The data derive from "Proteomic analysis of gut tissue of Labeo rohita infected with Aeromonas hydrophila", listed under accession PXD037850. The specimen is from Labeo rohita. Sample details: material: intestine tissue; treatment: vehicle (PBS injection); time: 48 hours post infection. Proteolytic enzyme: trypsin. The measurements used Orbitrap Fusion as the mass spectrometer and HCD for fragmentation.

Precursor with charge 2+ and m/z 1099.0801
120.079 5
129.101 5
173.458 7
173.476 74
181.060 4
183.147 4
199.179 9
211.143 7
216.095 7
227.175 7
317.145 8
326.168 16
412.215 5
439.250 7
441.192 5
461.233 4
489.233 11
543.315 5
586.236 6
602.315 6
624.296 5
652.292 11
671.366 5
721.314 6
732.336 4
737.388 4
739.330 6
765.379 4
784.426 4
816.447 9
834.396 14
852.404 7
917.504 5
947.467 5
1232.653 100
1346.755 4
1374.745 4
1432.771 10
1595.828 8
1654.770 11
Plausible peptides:
  IPLDYYSIPFATPTTALTGR (90%)
Modified residues: none; Formula: C103H157N23O30; Share of listed intensity explained: 55%; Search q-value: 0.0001; From protein: Ubiquitin-associated protein 2 (H4Q32_006439, A0ABQ8LR19); Protein's organism: Labeo rohita; Neutral mass: 2196.146 Da
Peak annotations:
y12: 1232.65
int PLD: 326.17
b7-H2O: 834.40
int PLDY: 489.23
int PLDYY: 652.29
y14: 1432.77
y8: 816.45
y15: 1595.83
b4: 439.25
b7: 852.40
b2: 211.14
b5: 602.32
y9: 917.50
b8-H2O: 947.47
immonium F: 120.08
b6: 765.38
int YSIP: 461.23
a2: 183.15